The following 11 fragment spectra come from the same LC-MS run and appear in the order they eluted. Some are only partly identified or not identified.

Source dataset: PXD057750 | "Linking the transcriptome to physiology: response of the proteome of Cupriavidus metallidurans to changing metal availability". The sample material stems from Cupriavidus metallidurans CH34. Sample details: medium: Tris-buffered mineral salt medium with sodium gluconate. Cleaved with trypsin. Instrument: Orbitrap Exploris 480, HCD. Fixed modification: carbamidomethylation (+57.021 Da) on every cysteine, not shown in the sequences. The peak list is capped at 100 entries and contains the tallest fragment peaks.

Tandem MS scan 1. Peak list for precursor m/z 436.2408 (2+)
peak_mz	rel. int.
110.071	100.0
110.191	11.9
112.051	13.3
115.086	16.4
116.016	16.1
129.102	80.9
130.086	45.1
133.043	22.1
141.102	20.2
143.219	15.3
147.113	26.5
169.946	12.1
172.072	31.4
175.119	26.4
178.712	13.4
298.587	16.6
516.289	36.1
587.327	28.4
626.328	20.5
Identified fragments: 175.119 (y1), 516.289 (y6), 587.327 (y7), 172.072 (b2)
Peptide matches:
1) GNLAAGGVGR (fairly confident)

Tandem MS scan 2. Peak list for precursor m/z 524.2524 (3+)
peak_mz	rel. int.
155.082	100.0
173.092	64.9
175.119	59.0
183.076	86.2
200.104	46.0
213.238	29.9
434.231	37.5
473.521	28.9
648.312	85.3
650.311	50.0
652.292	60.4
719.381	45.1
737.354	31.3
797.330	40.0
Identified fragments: 175.119 (y1), 650.311 (y6), 648.312 (b6)
Peptide matches:
1) ERFSGAVSSSEASTR (fairly confident)

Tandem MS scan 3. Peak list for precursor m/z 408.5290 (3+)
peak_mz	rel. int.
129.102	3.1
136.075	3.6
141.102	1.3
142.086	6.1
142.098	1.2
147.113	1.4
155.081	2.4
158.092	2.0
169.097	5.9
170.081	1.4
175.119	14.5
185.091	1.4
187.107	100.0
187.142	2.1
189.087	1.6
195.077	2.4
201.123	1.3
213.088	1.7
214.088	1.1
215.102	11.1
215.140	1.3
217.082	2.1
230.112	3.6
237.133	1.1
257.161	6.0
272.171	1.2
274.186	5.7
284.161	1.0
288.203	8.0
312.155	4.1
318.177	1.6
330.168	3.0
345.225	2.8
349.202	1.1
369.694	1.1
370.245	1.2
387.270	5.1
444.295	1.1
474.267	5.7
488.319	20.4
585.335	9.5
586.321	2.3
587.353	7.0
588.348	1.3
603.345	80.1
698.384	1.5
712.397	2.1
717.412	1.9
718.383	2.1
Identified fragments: -
Peptide matches: unassigned

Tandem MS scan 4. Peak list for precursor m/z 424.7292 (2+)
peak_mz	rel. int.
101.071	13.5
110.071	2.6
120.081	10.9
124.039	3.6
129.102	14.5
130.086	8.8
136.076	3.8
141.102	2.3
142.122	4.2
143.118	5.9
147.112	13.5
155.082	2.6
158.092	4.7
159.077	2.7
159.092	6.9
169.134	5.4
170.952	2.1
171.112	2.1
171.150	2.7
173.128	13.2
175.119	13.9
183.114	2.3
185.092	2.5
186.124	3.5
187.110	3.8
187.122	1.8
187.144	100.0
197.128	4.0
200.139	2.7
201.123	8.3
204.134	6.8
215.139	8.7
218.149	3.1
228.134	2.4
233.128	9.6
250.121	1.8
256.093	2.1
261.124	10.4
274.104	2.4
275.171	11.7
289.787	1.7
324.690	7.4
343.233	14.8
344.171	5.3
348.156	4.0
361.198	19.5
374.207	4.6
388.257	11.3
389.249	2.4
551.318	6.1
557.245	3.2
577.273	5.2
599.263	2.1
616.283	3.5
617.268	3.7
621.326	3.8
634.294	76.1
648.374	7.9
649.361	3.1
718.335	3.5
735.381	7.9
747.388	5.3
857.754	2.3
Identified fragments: 147.112 (y1), 343.233 (y3), 621.326 (y5), 735.381 (y6), 228.134 (b2), 129.102 (y1-H2O), 130.086 (y1-NH3), 718.335 (y6-NH3), 200.139 (a2), 136.076 (imm(Y))
Peptide matches:
1) INYDPVK (tentative)

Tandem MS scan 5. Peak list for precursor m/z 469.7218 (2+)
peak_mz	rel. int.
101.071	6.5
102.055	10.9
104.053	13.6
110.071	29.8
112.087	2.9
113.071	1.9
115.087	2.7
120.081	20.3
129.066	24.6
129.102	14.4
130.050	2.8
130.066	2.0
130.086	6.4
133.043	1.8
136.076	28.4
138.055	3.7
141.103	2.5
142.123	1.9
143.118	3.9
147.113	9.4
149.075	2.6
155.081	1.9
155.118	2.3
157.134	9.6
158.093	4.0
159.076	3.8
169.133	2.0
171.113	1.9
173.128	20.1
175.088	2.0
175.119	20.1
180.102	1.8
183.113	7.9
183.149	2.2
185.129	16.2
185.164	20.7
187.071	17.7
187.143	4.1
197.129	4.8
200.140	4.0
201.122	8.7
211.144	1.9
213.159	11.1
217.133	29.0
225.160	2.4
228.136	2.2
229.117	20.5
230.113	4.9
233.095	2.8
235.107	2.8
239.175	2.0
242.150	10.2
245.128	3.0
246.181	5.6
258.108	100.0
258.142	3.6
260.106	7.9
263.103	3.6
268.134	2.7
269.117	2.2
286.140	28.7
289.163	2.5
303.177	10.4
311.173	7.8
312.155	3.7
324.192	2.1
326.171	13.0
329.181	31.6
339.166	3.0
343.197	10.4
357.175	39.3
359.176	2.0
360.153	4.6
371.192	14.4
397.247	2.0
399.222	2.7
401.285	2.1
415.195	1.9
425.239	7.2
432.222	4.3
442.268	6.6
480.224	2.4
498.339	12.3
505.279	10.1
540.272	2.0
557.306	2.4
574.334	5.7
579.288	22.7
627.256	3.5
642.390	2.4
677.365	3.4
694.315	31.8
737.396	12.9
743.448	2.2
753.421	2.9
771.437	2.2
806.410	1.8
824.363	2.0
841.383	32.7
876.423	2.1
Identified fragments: -
Peptide matches: no confident match

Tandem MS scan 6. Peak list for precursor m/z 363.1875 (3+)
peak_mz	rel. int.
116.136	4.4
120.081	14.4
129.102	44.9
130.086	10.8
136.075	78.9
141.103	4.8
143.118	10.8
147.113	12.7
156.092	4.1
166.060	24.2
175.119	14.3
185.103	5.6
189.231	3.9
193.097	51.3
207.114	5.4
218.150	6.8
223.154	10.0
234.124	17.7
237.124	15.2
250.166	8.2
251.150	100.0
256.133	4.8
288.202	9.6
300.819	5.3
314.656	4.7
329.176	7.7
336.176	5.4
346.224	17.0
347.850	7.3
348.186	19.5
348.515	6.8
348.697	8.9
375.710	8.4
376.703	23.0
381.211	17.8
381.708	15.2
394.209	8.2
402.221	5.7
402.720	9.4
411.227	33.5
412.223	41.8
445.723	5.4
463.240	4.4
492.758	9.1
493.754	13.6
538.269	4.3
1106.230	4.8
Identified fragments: -
Peptide matches: no peptide assigned

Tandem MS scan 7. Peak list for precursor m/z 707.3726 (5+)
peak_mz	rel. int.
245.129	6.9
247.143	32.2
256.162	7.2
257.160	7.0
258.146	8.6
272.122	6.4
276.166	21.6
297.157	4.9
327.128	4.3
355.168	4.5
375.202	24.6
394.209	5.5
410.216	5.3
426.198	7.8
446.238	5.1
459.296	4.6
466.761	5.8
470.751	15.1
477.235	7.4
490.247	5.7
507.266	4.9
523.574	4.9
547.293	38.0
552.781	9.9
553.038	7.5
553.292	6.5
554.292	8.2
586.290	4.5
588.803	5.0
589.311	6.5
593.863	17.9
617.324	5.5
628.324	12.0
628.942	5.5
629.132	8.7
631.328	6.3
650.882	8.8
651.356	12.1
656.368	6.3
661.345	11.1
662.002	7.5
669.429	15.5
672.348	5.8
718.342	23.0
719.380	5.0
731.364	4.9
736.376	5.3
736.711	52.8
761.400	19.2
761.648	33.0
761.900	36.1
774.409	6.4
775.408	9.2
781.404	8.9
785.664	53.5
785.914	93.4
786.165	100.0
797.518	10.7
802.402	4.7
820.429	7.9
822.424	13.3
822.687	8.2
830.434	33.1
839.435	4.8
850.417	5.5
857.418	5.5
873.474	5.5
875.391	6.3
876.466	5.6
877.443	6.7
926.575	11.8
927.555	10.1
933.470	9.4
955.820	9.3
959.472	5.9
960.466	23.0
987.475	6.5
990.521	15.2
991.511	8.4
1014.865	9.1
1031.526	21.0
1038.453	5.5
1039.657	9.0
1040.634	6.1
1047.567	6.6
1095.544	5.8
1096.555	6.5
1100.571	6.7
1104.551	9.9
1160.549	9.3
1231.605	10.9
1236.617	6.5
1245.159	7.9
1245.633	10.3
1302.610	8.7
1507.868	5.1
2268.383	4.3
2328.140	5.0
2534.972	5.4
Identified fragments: 276.166 (y2), 470.751 (y8²⁺), 820.429 (y14²⁺), 547.293 (y14³⁺), 628.324 (y17³⁺), 991.511 (y18²⁺), 661.345 (y18³⁺), 1104.551 (y20²⁺), 736.711 (y20³⁺), 774.409 (y21³⁺), 1245.159 (y23²⁺), 830.434 (y23³⁺), 1014.865 (y29³⁺), 247.143 (b2), 394.209 (b3), 933.470 (y17-NH3²⁺), 1095.544 (y20-H2O²⁺), 1236.617 (y23-NH3²⁺), 297.157 (int(PAGA)), 426.198 (int(PAGAE)), 554.292 (int(PAGAEK))
Peptide matches:
1) VFFPPAGAEKPALPEVGADGIRFPEGQPRPETR (fairly confident)

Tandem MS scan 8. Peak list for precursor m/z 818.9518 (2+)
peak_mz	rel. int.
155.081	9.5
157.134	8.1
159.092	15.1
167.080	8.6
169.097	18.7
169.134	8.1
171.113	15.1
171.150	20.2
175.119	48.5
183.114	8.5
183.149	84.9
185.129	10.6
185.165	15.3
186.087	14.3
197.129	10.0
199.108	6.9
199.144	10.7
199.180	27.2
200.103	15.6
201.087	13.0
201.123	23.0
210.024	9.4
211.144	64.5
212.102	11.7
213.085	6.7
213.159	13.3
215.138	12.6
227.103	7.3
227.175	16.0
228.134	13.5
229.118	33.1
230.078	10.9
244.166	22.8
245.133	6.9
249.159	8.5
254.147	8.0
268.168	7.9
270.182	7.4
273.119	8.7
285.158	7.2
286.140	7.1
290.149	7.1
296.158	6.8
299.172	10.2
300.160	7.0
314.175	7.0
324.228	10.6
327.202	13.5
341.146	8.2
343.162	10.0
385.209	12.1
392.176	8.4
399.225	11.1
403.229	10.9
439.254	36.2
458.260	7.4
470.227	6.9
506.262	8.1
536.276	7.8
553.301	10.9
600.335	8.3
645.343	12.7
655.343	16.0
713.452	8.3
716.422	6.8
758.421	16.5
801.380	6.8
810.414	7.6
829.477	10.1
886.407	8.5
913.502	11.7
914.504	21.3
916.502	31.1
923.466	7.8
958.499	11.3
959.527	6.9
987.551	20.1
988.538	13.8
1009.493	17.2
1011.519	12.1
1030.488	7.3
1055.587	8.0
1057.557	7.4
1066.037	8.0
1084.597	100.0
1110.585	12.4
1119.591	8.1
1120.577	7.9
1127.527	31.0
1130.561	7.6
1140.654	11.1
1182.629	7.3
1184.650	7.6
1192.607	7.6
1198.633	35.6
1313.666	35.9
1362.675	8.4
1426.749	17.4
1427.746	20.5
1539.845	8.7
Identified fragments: -
Peptide matches: unknown

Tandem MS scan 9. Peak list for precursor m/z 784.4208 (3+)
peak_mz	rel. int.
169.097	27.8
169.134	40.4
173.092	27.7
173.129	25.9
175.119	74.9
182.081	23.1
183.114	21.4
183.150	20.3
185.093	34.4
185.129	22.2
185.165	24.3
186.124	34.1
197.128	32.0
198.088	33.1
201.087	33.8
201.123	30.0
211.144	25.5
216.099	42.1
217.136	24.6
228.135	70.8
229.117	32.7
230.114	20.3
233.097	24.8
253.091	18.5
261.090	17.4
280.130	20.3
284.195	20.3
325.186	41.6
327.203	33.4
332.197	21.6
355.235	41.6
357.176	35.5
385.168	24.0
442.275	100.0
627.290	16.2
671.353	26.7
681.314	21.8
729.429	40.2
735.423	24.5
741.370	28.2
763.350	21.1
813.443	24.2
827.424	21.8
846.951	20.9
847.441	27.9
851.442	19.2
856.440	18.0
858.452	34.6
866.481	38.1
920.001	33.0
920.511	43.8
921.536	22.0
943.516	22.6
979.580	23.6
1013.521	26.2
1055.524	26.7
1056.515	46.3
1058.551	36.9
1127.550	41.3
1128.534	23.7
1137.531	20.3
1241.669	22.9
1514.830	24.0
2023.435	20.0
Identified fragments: -
Peptide matches: unassigned

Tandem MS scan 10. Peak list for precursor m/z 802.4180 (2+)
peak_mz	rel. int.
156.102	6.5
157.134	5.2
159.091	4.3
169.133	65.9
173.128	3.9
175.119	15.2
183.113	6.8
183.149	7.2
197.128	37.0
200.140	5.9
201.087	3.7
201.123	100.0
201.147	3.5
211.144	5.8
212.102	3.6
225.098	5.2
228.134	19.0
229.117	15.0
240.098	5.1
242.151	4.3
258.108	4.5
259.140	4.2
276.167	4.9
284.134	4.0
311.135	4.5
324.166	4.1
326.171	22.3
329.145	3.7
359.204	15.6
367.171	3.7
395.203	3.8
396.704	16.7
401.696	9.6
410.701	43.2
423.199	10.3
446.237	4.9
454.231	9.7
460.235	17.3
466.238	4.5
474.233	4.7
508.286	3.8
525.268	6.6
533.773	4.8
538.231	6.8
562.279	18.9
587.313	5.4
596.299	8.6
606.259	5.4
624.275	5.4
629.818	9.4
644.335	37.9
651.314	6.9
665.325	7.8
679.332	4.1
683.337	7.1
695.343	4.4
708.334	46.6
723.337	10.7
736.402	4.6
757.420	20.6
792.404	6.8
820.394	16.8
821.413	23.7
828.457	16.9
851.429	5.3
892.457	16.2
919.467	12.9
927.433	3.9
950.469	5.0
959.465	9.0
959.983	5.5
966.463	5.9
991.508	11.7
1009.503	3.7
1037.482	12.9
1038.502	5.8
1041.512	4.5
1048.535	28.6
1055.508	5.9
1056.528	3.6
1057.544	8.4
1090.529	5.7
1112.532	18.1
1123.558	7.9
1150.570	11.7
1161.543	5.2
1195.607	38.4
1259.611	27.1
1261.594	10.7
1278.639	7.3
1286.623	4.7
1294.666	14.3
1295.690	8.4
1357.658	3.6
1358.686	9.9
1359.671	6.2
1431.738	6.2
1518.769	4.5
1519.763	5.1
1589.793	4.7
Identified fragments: -
Peptide matches: unidentified
A peptide near this m/z would explain some peaks: DIPVEQAASHVFGYAIGLDM[+15.9949]TR, charge 3, m/z 802.73; its peaks: 175.119 (y1), 229.117 (b2), 276.167 (y2), 326.171 (b3), 423.199 (y3), 538.231 (y4), 651.314 (y5), 708.334 (y6), 892.457 (y8), 1259.611 (y11), 1358.686 (y12)

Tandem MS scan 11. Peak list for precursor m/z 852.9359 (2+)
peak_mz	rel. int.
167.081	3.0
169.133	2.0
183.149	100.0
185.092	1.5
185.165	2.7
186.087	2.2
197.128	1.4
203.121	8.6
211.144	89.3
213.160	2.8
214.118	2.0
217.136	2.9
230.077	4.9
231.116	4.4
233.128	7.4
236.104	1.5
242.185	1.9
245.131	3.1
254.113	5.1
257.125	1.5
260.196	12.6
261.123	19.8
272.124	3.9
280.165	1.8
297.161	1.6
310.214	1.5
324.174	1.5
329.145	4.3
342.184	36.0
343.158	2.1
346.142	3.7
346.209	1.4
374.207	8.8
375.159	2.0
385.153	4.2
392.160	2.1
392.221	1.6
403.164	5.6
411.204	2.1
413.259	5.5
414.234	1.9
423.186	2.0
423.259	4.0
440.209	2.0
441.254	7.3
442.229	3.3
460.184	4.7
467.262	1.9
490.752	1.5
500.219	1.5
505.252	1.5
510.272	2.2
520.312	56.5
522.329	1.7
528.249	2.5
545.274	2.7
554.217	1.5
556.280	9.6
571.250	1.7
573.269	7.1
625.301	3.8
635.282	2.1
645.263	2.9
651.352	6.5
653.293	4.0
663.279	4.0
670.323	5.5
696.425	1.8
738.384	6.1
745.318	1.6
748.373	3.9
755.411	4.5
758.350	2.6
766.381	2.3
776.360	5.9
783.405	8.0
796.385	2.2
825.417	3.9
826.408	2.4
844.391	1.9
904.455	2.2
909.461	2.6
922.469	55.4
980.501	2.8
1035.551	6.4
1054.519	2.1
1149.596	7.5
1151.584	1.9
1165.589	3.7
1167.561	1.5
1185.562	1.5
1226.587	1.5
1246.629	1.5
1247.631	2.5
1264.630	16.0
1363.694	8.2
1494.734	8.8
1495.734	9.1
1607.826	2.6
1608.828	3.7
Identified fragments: -
Peptide matches: no peptide assigned